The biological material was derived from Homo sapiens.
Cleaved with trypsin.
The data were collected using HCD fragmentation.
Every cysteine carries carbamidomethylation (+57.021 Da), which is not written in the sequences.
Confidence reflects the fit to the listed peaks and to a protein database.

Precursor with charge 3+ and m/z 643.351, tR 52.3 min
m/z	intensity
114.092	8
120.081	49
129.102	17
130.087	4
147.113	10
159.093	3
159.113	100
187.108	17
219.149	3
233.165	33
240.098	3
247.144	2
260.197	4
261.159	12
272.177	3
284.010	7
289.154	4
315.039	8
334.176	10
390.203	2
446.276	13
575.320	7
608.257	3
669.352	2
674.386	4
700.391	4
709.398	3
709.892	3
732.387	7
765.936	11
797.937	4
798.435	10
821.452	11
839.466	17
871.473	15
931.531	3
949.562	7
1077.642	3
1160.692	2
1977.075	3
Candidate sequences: {"SVFLEQM(ox)KKFVEWLK": "confident, 99%"}
Modified residues: oxidation on M7
Chemical formula: C92H142N20O23S
Monoisotopic mass: 1927.0277 Da
Matched intensity: 83%
From protein: eIF5-mimic protein 2 (BZW1, Q7L1Q6)
Protein positions: 391-405
Protein's organism: Homo sapiens
Neutral mass: 1927.031 Da
Interpreted peaks: 147.113 is y1 +K, 260.197 is y2 +L, 446.276 is y3 +W, 575.320 is y4 +E, 674.386 is y5 +V, 821.452 is y6 +F, 1077.642 is y8 +KK, 797.937 is y12++, 871.473 is y13++ +F, 187.108 is b2 +SV, 334.176 is b3 +F, 129.102 is y1-H2O, 130.087 is y1-NH3, 732.387 is y11-H2O++, 765.936 is y12-CH4SO++, 839.466 is y13-CH4SO++, 159.113 is a2, 219.149 is int(VF-CO), 233.165 is int(FL-CO), 247.144 is int(VF), 261.159 is int(FL), 390.203 is int(FLE), 120.081 is imm F, 159.093 is imm W